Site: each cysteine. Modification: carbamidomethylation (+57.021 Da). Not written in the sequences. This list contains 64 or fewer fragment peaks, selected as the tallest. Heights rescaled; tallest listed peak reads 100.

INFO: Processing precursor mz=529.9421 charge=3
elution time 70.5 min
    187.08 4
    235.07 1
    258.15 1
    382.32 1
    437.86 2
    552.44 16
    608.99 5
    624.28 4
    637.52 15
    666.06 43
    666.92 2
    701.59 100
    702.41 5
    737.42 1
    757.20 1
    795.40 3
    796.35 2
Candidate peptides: {"GEAGGITQHIGAYSVK": "99%"}
PTMs: none
Elemental formula: C69H110N20O23
Calculated monoisotopic mass: 1586.8053 Da
Precursor mass error: -0.5 ppm
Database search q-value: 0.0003
Protein: Translation initiation factor IF-2 (infB, Q6MMS6)
Residues: 499-514
Taxon: Bdellovibrio bacteriovorus
Measured neutral mass: 1586.804 Da
Order taken from the database: G1-E2, T7-Q8, G11-K16
Peak assignments:
y14^2+: 701.59
y13^2+: 666.06
y10^2+: 552.44
y12^2+: 637.52
y11^2+: 608.99
y6: 624.28
b2: 187.08
y8^2+: 437.86
b3: 258.15
y7: 737.42

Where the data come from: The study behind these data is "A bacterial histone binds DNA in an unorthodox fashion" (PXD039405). Proteolytic enzyme: trypsin. The spectra were recorded with CID fragmentation. Fragment m/z values are accurate only to about 0.5.